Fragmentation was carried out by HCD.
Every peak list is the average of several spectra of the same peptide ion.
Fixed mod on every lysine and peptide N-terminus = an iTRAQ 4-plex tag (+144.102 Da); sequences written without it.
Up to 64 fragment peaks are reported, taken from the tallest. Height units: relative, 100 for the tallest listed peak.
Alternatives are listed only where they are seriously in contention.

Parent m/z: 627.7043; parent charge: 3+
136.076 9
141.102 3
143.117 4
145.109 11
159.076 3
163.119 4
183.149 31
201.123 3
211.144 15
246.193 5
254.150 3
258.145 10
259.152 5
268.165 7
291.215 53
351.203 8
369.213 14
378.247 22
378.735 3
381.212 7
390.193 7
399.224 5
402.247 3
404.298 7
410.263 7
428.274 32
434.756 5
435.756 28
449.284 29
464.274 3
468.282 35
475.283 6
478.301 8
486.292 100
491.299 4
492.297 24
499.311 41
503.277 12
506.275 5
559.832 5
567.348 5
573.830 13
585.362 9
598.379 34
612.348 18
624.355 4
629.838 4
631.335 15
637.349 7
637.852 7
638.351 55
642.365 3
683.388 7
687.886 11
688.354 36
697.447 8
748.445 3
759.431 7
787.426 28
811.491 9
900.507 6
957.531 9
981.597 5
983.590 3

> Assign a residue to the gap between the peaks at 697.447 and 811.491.
Spacing 114.044 -> asparagine (N), residue mass 114.043.

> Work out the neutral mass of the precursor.
The m/z less the proton mass (1.00728), all multiplied by 3, is 1880.091 Da.

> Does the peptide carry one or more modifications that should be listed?
No, none.

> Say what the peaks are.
{"291.215": "y1", "428.274": "y2", "499.311": "y3", "598.379": "y4", "697.447": "y5", "811.491": "y6", "981.597": "y8", "491.299": "y8²⁺", "259.152": "b1", "390.193": "b2", "503.277": "b3", "631.335": "b4", "688.354": "b5", "787.426": "b6", "900.507": "b7", "957.531": "b8", "410.263": "y2-H2O", "475.283": "a3", "759.431": "a6", "145.109": "tag ion"}

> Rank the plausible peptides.
NMLQGVIGLNVVAHK
Match probability: 99%

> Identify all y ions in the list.
y1, y2, y3, y4, y5, y6 and y8.

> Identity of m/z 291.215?
What appears at m/z 291.215 is y1, namely the last residue (K), charge 1+.

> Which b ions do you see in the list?
b1, b2, b3, b4, b5, b6, b7 and b8.